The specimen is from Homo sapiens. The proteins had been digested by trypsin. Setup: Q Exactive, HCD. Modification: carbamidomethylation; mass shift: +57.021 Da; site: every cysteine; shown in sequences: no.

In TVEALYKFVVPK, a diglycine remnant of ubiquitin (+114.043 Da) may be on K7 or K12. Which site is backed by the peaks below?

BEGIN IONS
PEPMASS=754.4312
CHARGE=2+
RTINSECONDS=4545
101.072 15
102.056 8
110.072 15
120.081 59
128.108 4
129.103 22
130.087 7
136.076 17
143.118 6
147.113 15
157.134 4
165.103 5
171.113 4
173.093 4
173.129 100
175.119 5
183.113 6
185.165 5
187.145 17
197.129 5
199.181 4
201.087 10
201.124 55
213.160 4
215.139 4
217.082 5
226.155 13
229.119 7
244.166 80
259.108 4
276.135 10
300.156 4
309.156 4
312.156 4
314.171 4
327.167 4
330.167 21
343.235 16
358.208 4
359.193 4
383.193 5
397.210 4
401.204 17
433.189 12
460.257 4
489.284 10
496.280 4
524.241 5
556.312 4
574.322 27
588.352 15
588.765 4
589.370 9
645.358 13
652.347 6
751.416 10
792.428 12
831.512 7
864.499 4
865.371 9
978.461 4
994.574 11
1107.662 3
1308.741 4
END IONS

The location is K7: TVEALYK(gg)FVVPK. The fragment evidence, y1+ at 147.113, y2+ at 244.166 and y3+ at 343.235, agrees with K7 but not with K12.

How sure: 0.99
Labelled peaks: 147.113 -> y1+, 244.166 -> y2+, 343.235 -> y3+, 589.370 -> y5+, 831.512 -> y6+, 994.574 -> y7+, 1107.662 -> y8+, 201.124 -> b2+, 330.167 -> b3+, 401.204 -> b4+, 129.103 -> y1-H2O+, 130.087 -> y1-NH3+, 226.155 -> y2-H2O+, 183.113 -> b2-H2O+, 312.156 -> b3-H2O+, 383.193 -> b4-H2O+, 496.280 -> b5-H2O+, 173.129 -> a2+, 173.093 -> internal-EA-CO, 197.129 -> internal-VP, 201.087 -> internal-EA, 229.119 -> internal-VE, 300.156 -> internal-VEA, 314.171 -> internal-EAL, 489.284 -> internal-K(gg)FV, 588.352 -> internal-K(gg)FVV, 652.347 -> internal-YK(gg)FV, 102.056 -> imm E, 120.081 -> imm F, 136.076 -> imm Y